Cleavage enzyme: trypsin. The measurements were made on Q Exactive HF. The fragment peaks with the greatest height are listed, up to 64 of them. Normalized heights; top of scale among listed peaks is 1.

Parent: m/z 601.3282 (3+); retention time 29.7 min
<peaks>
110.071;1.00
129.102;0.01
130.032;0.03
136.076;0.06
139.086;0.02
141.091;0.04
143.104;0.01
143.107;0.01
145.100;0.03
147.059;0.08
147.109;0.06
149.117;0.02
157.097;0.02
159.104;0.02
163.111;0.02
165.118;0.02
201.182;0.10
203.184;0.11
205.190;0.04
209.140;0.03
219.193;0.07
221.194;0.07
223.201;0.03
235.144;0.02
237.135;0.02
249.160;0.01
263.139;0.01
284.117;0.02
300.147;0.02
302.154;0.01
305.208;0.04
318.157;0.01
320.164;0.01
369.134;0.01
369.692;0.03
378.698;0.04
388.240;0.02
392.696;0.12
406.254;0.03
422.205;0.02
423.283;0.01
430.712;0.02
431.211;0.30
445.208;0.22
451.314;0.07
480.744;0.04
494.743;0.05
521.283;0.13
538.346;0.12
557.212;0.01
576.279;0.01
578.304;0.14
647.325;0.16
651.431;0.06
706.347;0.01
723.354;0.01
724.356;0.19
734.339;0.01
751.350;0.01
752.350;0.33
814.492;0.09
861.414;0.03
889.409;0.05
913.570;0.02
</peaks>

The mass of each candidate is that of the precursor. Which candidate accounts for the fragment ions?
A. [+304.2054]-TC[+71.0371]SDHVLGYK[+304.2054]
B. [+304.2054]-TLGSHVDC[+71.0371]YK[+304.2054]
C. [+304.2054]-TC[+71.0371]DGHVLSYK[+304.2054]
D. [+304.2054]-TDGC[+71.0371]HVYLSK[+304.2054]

The answer is D. Looking at matched b and y ions, we get 2 for A, 2 for B, 8 for C and 13 for D.

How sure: high
Labelled peaks: {"110.071": "H immonium", "136.076": "Y immonium", "209.140": "internal-HV-CO", "235.144": "internal-VY-CO", "237.135": "internal-HV", "263.139": "internal-VY", "305.208": "intact tag", "369.134": "internal-GC[+71.0371]H", "406.254": "b1", "445.208": "b5++", "451.314": "y1", "494.743": "b6++", "521.283": "b2", "538.346": "y2", "576.279": "b7++", "578.304": "b3", "651.431": "y3", "724.356": "a4", "734.339": "b4-H2O", "752.350": "b4", "814.492": "y4", "861.414": "a5", "889.409": "b5", "913.570": "y5"}